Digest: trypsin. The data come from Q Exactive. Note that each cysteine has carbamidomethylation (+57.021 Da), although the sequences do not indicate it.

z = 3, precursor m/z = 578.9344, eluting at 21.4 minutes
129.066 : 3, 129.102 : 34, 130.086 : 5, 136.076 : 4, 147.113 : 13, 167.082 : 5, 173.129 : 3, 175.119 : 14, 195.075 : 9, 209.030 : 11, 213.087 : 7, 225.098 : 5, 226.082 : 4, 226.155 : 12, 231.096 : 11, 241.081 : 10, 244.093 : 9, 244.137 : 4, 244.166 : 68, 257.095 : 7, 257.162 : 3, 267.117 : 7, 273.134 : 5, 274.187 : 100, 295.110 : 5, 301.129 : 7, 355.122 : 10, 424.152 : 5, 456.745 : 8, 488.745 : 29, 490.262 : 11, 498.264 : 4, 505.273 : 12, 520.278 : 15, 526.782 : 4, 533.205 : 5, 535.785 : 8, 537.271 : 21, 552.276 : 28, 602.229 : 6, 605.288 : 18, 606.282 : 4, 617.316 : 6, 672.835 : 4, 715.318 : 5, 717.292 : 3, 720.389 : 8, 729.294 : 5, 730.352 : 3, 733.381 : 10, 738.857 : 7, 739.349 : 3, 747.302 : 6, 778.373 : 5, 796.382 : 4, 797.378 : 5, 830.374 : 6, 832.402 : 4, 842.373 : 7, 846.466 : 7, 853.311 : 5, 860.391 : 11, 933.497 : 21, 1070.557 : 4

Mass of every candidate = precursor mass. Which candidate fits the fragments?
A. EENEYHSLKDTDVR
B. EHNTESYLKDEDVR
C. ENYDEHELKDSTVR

Answer: A

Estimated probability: 99%
Fragment matches:
  175.119 y1
  274.187 y2
  490.262 y4
  605.288 y5
  733.381 y6
  846.466 y7
  933.497 y8
  1070.557 y9
  535.785 y9++
  617.316 y10++
  738.857 y12++
  257.162 y2-NH3
  526.782 y9-H2O++
  672.835 y11-H2O++
  241.081 b2-H2O
  355.122 b3-H2O
  231.096 a2
  136.076 Y immonium